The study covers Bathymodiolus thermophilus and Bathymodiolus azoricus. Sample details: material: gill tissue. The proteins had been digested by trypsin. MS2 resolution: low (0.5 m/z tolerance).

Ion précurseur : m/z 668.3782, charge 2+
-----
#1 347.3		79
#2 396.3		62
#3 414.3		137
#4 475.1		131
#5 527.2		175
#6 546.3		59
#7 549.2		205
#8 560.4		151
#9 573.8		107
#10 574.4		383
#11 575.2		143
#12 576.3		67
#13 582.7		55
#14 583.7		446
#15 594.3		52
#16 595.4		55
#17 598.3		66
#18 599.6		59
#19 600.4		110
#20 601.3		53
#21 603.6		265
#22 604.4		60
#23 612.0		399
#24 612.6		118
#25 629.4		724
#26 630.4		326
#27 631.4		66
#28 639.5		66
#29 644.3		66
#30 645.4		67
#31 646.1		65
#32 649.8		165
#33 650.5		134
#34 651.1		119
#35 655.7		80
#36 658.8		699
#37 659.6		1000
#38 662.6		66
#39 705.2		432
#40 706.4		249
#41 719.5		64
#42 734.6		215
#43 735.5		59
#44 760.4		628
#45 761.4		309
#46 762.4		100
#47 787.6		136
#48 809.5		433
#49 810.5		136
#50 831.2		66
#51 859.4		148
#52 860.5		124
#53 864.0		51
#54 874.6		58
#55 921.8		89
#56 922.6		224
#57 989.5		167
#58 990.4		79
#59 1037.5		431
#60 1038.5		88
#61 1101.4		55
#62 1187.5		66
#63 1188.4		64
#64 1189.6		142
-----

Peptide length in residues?
It has 12 residues.

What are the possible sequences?
IGKDLFLSDTVK
Estimated probability: 0.99

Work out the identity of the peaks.
347.3 y3, 414.3 b4, 527.2 b5, 549.2 y5, 583.7 y10(2+), 612.0 y11(2+), 644.3 y6-H2O, 659.6 parent-H2O(2+), 787.6 b7, 809.5 y7, 810.5 y7 iso1, 874.6 b8, 922.6 y8, 989.5 b9, 990.4 b9 iso1, 1037.5 y9, 1038.5 y9 iso1, 1189.6 b11